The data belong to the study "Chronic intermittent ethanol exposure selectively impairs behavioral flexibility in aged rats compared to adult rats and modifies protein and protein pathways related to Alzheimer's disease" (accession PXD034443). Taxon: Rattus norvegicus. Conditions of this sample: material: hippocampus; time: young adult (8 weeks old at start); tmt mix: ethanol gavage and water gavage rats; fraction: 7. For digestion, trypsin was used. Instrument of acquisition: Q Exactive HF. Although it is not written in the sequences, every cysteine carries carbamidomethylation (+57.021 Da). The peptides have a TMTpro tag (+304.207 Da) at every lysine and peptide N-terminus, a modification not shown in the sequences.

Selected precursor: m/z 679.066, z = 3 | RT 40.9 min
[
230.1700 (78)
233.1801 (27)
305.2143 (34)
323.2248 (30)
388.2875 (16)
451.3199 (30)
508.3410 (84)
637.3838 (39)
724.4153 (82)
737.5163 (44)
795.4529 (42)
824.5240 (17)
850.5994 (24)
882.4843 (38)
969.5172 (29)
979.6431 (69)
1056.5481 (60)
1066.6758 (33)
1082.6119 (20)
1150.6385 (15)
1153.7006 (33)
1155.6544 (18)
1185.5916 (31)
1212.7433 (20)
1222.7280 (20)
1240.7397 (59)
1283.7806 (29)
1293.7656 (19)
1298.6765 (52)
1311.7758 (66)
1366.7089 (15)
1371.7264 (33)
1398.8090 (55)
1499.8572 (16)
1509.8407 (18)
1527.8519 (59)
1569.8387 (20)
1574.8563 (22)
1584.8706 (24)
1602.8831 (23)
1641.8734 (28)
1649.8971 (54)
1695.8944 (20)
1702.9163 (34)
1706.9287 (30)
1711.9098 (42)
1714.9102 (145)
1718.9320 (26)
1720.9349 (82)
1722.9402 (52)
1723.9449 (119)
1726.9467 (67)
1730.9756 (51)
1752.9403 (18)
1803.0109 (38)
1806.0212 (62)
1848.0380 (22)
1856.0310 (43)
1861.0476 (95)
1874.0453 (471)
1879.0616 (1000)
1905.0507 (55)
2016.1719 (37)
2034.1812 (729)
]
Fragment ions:
  451.3199 y1 +K
  508.3410 y2 +G
  637.3838 y3 +E
  724.4153 y4 +S
  795.4529 y5 +A
  882.4843 y6 +S
  969.5172 y7 +S
  1056.5481 y8 +S
  1185.5916 y9 +E
  1298.6765 y10 +L
  737.5163 b1 +K
  850.5994 b2 +L
  979.6431 b3 +E
  1066.6758 b4 +S
  1153.7006 b5 +S
  1240.7397 b6 +S
  1311.7758 b7 +A
  1398.8090 b8 +S
  1527.8519 b9 +E
  1584.8706 b10 +G
  1222.7280 b6-H2O
  1293.7656 b7-H2O
  1509.8407 b9-H2O
  1212.7433 a6
  1283.7806 a7
  1499.8572 a9
  305.2143 tag ion
What it could be:
#1 KLESSSASEGK 99%
Matched intensity: 23%
From protein: Caskin-1 (Caskin1, Q8VHK2)
Position in protein: 464-474
Neutral mass: 2034.176 Da
Order not shown by the fragments: none